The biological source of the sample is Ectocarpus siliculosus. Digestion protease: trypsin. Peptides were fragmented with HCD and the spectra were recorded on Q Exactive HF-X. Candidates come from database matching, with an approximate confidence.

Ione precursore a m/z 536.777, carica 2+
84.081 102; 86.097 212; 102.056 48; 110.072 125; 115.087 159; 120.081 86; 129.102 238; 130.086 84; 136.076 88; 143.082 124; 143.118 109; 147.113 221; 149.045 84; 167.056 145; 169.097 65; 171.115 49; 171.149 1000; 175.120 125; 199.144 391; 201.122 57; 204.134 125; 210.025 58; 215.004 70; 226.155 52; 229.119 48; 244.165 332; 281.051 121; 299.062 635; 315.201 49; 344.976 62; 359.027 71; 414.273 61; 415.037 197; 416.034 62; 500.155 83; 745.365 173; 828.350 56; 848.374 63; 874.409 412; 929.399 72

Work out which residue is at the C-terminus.
K, that is, lysine.

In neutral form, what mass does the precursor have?
Mass (neutral) 1071.539 Da, computed as (m/z − 1.00728) × 2.

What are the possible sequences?
VVEGC(cam)NGLPK
Certainty: firm, 99%
Could also be: none found

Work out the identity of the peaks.
171.15 -> a2; 874.41 -> y8; 199.14 -> b2; 244.17 -> y2; 129.10 -> y1-H2O; 147.11 -> y1; 86.10 -> imm(L/I); 745.37 -> y7; 143.12 -> internal-GL-CO; 84.08 -> imm(K-NH3); 130.09 -> y1-NH3; 414.27 -> y4; 201.12 -> internal-VE-CO; 226.16 -> y2-H2O; 171.12 -> internal-GL; 102.06 -> imm(E); 229.12 -> internal-VE

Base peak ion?
m/z 171.149: a2, the first 2 residues (VV), charge 1+, minus CO.

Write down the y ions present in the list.
y1, y2, y4, y7 and y8.